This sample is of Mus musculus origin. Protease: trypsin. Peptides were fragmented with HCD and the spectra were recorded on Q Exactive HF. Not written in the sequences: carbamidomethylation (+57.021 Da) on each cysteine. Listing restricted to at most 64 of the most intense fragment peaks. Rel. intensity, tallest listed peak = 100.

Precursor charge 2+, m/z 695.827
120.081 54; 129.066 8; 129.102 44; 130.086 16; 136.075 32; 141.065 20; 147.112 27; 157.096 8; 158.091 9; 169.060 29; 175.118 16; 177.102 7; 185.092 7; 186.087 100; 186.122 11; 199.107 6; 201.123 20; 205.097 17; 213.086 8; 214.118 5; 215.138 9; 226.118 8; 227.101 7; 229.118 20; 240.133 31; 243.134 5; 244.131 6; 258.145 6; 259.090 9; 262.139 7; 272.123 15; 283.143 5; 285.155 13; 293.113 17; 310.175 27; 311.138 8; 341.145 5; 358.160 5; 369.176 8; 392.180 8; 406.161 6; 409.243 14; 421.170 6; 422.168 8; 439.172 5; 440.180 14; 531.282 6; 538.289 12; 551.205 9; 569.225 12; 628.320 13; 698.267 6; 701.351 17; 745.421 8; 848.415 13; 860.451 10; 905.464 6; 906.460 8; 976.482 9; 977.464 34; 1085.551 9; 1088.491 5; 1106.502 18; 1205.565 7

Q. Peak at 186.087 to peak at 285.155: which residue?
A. The residue mass of valine (V) is 99.068, which matches the gap of 99.068.

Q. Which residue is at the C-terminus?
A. Lysine, written K.

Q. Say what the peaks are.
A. y1 = 147.112; y2 = 310.175; y3 = 409.243; y4 = 538.289; y5 = 701.351; y6 = 848.415; y7 = 977.464; y8 = 1106.502; y9 = 1205.565; b2 = 186.087; b3 = 285.155; y1-H2O = 129.102; y1-NH3 = 130.086; y8-H2O = 1088.491; b2-NH3 = 169.060; a2 = 158.091; internal-NV-CO = 186.122; internal-VE-CO = 201.123; internal-NV = 214.118; internal-VE = 229.118; internal-EE = 259.090; internal-FY-CO = 283.143; internal-YE = 293.113; internal-FY = 311.138; internal-VEE = 358.160; internal-YEV = 392.180; internal-EEF = 406.161; internal-EFY-H2O = 422.168; internal-EFY = 440.180; internal-EEFY = 569.225; imm(F) = 120.081; imm(Y) = 136.075

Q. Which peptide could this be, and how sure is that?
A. ANVEEFYEVYK (0.99)

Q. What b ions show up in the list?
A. b2 and b3.

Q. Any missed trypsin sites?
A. None were missed.